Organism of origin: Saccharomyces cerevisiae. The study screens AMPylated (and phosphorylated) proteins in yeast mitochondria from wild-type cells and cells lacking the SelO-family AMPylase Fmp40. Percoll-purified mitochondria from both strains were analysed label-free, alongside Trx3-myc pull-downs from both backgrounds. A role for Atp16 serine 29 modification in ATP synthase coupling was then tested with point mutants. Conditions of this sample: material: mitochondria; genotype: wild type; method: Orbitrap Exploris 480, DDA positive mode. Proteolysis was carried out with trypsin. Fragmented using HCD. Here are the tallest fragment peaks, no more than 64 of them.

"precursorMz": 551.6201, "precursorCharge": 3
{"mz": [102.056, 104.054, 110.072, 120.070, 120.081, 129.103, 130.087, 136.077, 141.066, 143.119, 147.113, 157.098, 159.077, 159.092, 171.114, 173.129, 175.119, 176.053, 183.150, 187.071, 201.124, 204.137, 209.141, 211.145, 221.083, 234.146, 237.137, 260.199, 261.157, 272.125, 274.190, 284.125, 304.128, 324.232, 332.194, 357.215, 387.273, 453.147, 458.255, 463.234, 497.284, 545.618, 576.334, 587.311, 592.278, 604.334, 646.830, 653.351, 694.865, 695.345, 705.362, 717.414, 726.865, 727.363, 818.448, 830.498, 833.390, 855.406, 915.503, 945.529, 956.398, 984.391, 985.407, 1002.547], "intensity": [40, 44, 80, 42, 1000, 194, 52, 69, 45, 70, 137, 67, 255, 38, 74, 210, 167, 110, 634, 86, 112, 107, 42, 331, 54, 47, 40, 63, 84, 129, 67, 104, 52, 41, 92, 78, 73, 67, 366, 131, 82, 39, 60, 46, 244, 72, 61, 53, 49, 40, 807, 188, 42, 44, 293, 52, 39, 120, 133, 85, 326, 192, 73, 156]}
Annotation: y1 +K at 147.113, y2 +G at 204.137, y6 at 576.334, y12++ at 653.351, y13++ +M[+15.9949] at 726.865, b2 +TV at 201.124, b7 at 833.390, y1-H2O at 129.103, y1-NH3 at 130.087, y5-NH3 at 458.255, y11-NH3++ at 587.311, y13-CH4SO++ at 694.865, a2 at 173.129, precursor-H2O+++ at 545.618, immonium M at 104.054, y13++ M+1 at 727.363
Peptide call: TVM[+15.9949]DRVDMITGTLGK
Posterior probability: 0.75
Next best: TVMDRVDM[+15.9949]ITGTLGK 0.15
Source protein: 5-aminolevulinate synthase, mitochondrial (HEM1, P09950)
Residues: 323-337
Taxon: Saccharomyces cerevisiae
Precursor neutral mass: 1651.838 Da
Probable co-eluting peptide: DAPIIEMAGGK [z=2] - b2 at 187.071, y3 at 261.157, b3 at 284.125, y4 at 332.194, y5 at 463.234, y6 at 592.278, y7 at 705.362, y8 at 818.448, y9 at 915.503